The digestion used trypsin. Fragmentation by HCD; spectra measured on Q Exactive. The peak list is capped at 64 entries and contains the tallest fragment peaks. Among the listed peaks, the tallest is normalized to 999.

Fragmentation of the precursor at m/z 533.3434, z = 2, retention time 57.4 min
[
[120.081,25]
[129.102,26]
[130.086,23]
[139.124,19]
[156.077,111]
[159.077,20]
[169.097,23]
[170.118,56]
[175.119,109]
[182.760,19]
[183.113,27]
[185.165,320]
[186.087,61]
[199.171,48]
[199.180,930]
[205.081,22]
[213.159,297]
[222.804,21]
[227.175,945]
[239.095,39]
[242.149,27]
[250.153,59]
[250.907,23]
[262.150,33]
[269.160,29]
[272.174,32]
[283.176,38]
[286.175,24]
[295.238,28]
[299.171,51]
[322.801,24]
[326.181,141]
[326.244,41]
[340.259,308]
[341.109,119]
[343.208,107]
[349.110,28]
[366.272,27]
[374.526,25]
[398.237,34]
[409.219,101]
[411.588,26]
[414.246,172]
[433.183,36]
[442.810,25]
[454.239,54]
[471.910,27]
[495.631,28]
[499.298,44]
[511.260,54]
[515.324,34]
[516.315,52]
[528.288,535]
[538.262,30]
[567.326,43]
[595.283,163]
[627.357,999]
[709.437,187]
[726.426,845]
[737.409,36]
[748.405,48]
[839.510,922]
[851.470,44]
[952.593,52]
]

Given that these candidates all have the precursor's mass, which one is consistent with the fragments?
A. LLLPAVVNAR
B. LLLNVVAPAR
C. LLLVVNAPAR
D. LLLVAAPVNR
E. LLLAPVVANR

The answer is LLLVVNAPAR, option C. Series b and y, matched ions: 6 for A, 8 for B, 10 for C, 7 for D and 6 for E.

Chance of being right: 99%
Assignments:
ion	m/z
y6	627.357
b2	227.175
a2	199.180
y8	839.510
y7	726.426
y5	528.288
internal LV-28	185.165
b3	340.259
internal LV	213.159
y4	414.246
y3-17	326.181
y1	175.119
y3	343.208
internal NA	186.087
y5-17	511.260
y9	952.593
internal LLV	326.244
internal AP	169.097